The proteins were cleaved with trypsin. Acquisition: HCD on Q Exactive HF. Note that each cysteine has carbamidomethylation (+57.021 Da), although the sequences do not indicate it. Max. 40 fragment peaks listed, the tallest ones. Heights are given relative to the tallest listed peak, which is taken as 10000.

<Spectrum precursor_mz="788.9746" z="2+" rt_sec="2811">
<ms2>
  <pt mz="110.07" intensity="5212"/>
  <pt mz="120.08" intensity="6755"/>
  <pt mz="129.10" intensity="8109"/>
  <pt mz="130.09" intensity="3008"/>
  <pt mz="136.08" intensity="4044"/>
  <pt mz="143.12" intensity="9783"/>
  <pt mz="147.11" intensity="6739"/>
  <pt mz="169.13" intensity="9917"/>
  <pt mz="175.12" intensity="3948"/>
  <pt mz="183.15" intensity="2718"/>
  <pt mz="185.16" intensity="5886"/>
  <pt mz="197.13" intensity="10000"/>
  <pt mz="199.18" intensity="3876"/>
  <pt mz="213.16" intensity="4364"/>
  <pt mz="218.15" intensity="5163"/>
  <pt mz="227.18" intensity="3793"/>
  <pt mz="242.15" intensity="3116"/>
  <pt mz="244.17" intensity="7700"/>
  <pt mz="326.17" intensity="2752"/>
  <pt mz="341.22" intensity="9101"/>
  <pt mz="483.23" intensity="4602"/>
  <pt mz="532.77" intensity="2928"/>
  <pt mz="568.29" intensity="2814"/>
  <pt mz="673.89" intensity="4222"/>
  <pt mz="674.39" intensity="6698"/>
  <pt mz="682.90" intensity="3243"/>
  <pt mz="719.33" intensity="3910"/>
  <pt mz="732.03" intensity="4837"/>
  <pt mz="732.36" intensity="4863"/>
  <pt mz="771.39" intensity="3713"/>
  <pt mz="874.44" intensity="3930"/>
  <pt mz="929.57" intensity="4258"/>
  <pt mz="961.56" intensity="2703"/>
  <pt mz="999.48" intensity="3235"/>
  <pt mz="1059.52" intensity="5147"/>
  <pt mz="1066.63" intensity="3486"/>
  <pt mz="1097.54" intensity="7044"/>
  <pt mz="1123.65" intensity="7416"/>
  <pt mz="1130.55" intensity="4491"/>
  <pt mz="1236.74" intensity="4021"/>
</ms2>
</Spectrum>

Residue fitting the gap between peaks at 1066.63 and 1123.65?
The observed gap, 57.02, agrees with the residue mass of glycine (G), 57.02.

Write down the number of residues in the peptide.
Its length is 15 residues.

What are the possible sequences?
#1 VIQLGHAELLATLAK | almost certain, 99%

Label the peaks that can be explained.
- y1, 147.11
- y2, 218.15
- y9, 929.57
- y10, 1066.63
- y11, 1123.65
- y12, 1236.74
- y13^2, 682.90
- b2, 213.16
- b3, 341.22
- y1-H2O, 129.10
- y1-NH3, 130.09
- y13-H2O^2, 673.89
- y13-NH3^2, 674.39
- a2, 185.16
- imm. H, 110.07

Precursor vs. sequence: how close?
The error is -0.1 ppm relative to the theoretical m/z of 788.9747.

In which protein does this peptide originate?
PRTRC system ParB family protein (parB2, Q7WX30), residues 159 to 173.